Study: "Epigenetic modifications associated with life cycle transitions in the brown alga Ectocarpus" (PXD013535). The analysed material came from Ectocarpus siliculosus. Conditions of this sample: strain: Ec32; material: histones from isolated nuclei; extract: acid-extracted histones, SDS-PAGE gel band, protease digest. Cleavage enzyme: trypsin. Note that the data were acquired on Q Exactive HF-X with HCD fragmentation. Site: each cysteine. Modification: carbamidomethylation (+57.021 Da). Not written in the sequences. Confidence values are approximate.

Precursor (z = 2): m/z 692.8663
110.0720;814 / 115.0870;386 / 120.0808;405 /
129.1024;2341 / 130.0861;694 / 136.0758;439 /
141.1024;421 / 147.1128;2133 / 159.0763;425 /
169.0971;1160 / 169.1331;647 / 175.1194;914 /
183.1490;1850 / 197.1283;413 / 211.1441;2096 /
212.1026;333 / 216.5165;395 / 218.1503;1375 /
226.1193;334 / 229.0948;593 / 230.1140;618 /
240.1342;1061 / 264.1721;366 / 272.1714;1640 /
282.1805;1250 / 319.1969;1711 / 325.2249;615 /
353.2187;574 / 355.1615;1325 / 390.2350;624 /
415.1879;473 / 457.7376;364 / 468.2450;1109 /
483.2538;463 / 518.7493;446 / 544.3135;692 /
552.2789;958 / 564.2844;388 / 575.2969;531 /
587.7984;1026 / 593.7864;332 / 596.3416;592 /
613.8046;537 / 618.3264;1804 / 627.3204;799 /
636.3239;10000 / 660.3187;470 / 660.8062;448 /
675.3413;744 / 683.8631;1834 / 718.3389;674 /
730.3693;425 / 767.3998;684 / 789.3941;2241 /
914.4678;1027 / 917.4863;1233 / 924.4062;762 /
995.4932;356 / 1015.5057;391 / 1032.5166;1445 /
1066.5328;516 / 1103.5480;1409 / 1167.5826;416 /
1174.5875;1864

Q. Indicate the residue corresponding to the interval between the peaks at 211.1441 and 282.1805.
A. The gap is 71.0364, which matches alanine (A), residue mass 71.0371.

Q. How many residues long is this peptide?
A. Residue count: 14.

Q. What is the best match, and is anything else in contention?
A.
- LPAADKGNPMATAK	confident

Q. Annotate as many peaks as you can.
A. 129.1024 (y1-18), 130.0861 (y1-17), 141.1024 (int PA-28), 147.1128 (y1), 169.0971 (int PA), 183.1490 (a2), 211.1441 (b2), 212.1026 (int NP), 218.1503 (y2), 240.1342 (int PAA), 264.1721 (b3-18), 282.1805 (b3), 319.1969 (y3), 325.2249 (a4), 353.2187 (b4), 355.1615 (int PAAD), 390.2350 (y4), 468.2450 (b5), 483.2538 (int PAADK), 552.2789 (y11^2+), 587.7984 (y12^2+), 596.3416 (b6), 618.3264 (y6), 627.3204 (y13-18^2+), 636.3239 (y13^2+), 683.8631 (precursor-18^2+), 767.3998 (b8), 789.3941 (y8), 917.4863 (y9), 995.4932 (b10), 1032.5166 (y10), 1066.5328 (b11), 1103.5480 (y11), 1167.5826 (b12), 1174.5875 (y12)

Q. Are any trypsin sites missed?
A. Missed cleavage count: 1; located after K6.

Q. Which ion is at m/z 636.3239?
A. Ion: y13^2+. m/z: 636.3239. Corresponds to the last 13 residues (PAADKGNPMATAK), charge 2+.

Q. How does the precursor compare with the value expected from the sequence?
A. The expected m/z is 692.8663, making the error 0.0 ppm.